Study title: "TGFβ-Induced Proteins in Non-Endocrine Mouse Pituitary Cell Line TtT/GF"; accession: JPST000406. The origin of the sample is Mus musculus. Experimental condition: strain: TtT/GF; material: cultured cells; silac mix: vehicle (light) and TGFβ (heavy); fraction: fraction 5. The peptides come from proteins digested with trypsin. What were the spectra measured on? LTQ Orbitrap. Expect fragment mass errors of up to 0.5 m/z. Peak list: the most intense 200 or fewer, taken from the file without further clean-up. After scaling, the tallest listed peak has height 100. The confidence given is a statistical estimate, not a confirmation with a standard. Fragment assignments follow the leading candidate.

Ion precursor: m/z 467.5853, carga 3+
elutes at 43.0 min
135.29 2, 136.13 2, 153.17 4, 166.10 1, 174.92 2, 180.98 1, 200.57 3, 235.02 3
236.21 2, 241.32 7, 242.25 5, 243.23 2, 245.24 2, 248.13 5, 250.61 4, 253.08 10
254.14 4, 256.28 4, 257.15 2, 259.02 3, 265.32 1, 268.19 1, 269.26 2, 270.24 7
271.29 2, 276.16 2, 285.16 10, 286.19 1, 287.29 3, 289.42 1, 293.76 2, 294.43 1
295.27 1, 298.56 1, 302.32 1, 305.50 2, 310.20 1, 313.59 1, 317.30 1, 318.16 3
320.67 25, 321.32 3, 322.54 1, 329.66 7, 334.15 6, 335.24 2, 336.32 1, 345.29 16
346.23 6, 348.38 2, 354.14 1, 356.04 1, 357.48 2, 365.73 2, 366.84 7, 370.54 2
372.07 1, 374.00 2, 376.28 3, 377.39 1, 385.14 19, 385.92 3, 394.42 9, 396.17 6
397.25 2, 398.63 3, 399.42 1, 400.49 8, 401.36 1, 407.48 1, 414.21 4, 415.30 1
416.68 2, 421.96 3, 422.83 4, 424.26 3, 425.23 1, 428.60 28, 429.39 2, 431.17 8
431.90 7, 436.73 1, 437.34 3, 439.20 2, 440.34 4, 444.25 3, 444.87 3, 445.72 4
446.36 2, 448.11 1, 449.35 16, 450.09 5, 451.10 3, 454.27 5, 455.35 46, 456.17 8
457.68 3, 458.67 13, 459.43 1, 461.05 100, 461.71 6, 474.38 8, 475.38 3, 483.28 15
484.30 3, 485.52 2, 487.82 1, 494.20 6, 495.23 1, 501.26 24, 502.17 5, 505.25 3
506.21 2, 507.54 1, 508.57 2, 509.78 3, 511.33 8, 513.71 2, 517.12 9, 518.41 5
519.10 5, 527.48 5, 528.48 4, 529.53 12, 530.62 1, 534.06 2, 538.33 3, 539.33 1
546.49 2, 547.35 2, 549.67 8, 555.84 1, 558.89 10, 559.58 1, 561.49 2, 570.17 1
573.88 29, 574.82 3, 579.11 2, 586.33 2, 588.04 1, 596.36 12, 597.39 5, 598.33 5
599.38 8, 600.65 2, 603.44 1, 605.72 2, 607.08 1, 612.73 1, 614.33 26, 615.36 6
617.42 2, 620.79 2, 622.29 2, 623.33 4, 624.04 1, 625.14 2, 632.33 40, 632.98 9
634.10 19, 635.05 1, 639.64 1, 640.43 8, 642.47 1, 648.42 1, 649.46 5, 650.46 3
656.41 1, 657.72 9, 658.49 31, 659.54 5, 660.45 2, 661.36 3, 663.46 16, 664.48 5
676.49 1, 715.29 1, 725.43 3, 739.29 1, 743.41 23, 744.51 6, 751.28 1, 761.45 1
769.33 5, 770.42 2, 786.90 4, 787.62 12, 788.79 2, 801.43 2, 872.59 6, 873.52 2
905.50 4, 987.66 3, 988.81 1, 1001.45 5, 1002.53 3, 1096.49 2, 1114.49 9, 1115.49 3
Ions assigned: y1 +K(+6.02) 153.17, y2 +K(+6.02) 287.29, y3 +L 400.49, y4 +E 529.53, y5 +E 658.49, y6 +E 787.62, y6^2 394.42, y8 +SL 987.66, y9^2 +E 558.89, y10^2 +F 632.33, b2 +HF 285.16, b3 +E 414.21, b5 +SL 614.33, b6 +E 743.41, b8 +EE 1001.45, b9 +L 1114.49, y5-18 640.43, b4-18 483.28, b5-18 596.36, b4 or b8^2 501.26, y3 isotope 401.36, b3 isotope 415.30, b4-18 isotope 484.30, y4 isotope 530.62, b5-18 isotope 597.39, b5 isotope 615.36, y5 isotope 659.54, b6 isotope 744.51, y6 isotope 788.79, y8 isotope 988.81, b8 isotope 1002.53, b9 isotope 1115.49
Top candidate: HFESLEEELK(+6.02)K(+6.02)
Reliability: confident
Modifications: a heavy SILAC label on K10 and a heavy SILAC label on K11
Chemical formula: C50[13C]12H97N15O21
Calculated mass: 1399.7386 Da
Precursor mass error: -3.2 ppm
Bonds covered: 9 of 10
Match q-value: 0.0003
Species: Mus musculus
Observed mass: 1399.734 Da
Order taken from the database: S4-L5